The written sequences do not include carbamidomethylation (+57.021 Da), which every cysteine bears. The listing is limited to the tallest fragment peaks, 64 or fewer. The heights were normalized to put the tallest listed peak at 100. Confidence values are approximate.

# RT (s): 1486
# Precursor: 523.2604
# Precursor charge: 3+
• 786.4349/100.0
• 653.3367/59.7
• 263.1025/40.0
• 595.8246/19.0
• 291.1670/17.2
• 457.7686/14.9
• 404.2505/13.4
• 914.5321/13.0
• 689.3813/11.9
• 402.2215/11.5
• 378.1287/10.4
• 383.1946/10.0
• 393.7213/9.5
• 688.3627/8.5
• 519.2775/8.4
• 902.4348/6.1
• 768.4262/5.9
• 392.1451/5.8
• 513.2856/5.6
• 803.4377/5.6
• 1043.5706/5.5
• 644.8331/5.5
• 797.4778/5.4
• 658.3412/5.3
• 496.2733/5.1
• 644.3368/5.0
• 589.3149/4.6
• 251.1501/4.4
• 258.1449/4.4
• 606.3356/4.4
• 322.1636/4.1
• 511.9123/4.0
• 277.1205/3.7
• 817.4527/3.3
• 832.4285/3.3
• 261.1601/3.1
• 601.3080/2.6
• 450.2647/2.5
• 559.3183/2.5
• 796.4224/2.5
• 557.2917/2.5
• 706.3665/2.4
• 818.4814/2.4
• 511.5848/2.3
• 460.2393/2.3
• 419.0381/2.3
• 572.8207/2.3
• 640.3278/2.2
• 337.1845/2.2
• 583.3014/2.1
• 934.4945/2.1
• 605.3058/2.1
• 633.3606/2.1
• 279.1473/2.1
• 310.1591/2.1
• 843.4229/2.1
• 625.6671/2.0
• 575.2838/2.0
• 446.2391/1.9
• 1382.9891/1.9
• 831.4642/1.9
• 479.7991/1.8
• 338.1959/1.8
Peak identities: [(291.17, "y3+ +SGK"), (404.25, "y4+ +I"), (519.28, "y5+ +D"), (689.38, "y7+ +GL"), (786.43, "y8+ +P"), (393.72, "y8++"), (914.53, "y9+ +K"), (457.77, "y9++"), (1043.57, "y10+ +E"), (595.82, "y11++ +F"), (653.34, "y12++ +D"), (263.10, "b2+ +DF"), (378.13, "b3+ +D"), (768.43, "y8-H2O+"), (513.29, "y10-H2O++"), (644.34, "y12-H2O++"), (258.14, "internal EK"), (277.12, "internal FE"), (383.19, "internal PGLD"), (392.15, "internal DFE"), (496.27, "internal PGLDI"), (644.83, "y12-H2O++ 13C")]
Sequence: DFDFEKPGLDISGK (99%)
Modified residues: none
Elemental formula: C71H106N16O24
Share of listed intensity explained: 74%
Order not shown by the fragments: D1-F2, G8-L9, S12-K14

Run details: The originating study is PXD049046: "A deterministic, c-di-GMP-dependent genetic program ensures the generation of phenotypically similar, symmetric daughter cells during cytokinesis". Organism of origin: Myxococcus xanthus. Recorded for this sample: material: cells; treatment: biotin 100 µM and cephalexin 35 µg/ml; time: 4 h; medium: 1% CTT liquid medium; extract: streptavidin enrichment of biotinylated proteins, on-bead tryptic digest. Digestion of the proteins employed trypsin. The measurements used Orbitrap Exploris 480 as the mass spectrometer and HCD for fragmentation.